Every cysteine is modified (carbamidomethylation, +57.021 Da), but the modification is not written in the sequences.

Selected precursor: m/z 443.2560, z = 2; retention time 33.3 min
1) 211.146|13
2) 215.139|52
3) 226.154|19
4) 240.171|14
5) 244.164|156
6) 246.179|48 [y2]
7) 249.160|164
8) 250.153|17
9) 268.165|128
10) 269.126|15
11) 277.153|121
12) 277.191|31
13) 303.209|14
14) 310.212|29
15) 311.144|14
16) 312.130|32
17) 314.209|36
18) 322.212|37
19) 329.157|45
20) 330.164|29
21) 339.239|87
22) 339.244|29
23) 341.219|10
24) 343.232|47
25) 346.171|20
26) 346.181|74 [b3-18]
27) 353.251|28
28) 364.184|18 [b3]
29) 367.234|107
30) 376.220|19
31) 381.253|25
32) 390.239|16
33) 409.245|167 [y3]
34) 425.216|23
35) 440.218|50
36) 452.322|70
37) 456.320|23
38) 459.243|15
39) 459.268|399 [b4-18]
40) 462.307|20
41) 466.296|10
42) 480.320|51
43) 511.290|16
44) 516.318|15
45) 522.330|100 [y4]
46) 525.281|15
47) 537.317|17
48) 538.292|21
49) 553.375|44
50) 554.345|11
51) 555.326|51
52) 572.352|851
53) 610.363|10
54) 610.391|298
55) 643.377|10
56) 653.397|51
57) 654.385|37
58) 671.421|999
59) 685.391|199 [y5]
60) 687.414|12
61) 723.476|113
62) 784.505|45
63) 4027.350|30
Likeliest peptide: SLYIYVK (probable, 95%)
Modified residues: none; Formula: C44H68N8O11; Precursor error: -3.7 ppm; Bond coverage: 4 of 6; Protein match: Phosphate-binding protein (CCNA_01583, A0A0H3C9T4); Protein positions: 280-286; Taxon: Caulobacter vibrioides
Probable second peptide in the scan: TLVLLNGR [z=2] - b2 215.139, b3 314.209, y5 572.352, y6 671.421, y7 784.505

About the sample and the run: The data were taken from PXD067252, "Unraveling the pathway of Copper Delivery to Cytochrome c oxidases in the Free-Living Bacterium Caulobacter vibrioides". The specimen is from Caulobacter vibrioides NA1000. The proteins were cleaved with trypsin. Instrument of acquisition: timsTOF Pro.